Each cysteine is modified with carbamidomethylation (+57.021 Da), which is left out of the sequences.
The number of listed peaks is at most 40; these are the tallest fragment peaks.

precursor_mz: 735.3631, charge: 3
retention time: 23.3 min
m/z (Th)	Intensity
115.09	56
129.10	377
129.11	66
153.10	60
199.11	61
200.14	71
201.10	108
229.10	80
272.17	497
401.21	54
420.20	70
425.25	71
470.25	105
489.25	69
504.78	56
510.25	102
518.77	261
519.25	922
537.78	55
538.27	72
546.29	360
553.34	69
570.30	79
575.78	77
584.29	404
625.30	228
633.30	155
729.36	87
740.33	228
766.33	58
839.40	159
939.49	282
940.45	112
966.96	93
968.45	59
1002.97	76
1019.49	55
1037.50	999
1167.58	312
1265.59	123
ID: KAGPAKEQEPMPTVDSHEPR
How sure: very high
Alternative assignments: none close
Modified residues: none | Elemental formula: C93H150N28O32S | Theoretical neutral mass: 2203.0692 Da | Matched intensity: 82% | Bond coverage: 13 of 19 | Species: Homo sapiens
Fragment matches: 272.17 y2; 401.21 y3; 538.27 y4; 625.30 y5; 740.33 y6; 839.40 y7; 420.20 y7++; 940.45 y8; 1037.50 y9; 519.25 y9++; 1265.59 y11; 633.30 y11++; 1002.97 y18++; 200.14 b2; 425.25 b5; 553.34 b6; 939.49 b9; 470.25 b9++; 518.77 b10++; 1167.58 b11; 584.29 b11++; 966.96 b18++; 1019.49 y9-H2O; 510.25 y9-H2O++; 575.78 b11-NH3++; 729.36 precursor-H2O+++; 199.11 internal PT; 201.10 internal PM-CO; 229.10 internal PM

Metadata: Sample species: Homo sapiens. The sample: method: strong cation exchange fractionation; extract: strong cation exchange peptide fraction; fraction: SCX fraction 5. The protease used was trypsin. Frag. method: HCD.